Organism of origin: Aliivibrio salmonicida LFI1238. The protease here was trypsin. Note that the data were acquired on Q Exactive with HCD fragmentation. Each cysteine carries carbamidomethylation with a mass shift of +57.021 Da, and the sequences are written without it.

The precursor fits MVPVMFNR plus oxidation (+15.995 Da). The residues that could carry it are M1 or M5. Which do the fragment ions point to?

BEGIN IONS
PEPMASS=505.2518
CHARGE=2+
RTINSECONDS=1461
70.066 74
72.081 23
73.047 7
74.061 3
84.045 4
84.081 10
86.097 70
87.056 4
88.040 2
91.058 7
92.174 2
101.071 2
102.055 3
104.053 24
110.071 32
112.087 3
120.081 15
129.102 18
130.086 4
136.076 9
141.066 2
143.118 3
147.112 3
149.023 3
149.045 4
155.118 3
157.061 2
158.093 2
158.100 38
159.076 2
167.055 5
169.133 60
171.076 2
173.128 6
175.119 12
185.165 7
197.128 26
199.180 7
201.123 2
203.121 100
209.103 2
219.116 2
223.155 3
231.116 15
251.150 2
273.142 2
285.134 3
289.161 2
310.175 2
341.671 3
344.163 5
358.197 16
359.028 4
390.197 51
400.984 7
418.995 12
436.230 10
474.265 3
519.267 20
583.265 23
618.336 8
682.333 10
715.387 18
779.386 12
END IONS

Result: site M5, MVPVM[Oxidation]FNR. What is seen for b(2) at 231.116, y(6)++ at 390.197 and y(4) at 583.265 fits M5 and does not fit M1.

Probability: 0.99
Annotated peaks: y(1) (175.119), y(2) (289.161), y(3) (436.230), y(4) (583.265), y(5) (682.333), y(5)++ (341.671), y(6) (779.386), y(6)++ (390.197), b(2) (231.116), y(1)-NH3 (158.093), y(4)-CH4SO (519.267), y(5)-CH4SO (618.336), y(6)-CH4SO (715.387), y(6)-CH4SO++ (358.197), a(2) (203.121), internal-VP-CO (169.133), internal-VP (197.128), internal-PVM[Oxidation] (344.163), immonium P (70.066), immonium V (72.081), immonium N (87.056), immonium M (104.053), immonium R-NH3 (112.087), immonium F (120.081)